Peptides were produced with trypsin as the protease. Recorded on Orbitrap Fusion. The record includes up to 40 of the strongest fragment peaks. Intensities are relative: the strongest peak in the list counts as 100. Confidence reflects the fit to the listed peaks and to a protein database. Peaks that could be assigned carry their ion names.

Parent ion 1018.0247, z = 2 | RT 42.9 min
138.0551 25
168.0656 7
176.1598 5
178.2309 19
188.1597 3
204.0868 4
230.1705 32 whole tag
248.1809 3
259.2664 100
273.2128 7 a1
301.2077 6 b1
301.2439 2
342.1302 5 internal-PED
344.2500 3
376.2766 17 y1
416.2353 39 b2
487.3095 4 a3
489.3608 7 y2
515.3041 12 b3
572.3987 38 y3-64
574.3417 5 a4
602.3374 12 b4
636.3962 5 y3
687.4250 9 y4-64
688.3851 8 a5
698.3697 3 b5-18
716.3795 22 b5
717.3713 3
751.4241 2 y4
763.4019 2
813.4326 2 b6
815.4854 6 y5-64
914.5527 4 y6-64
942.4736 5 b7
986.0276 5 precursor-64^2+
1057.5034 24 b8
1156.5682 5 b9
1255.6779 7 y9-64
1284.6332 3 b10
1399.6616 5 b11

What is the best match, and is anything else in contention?
(tmt)-ADVSNPEDVQN(deam)M(ox)IK(tmt)
Reliability: secure

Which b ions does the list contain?
b1, b2, b3, b4, b5, b6, b7, b8, b9, b10 and b11.

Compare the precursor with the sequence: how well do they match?
Since the calculated m/z is 1018.0245, the error works out to +0.2 ppm.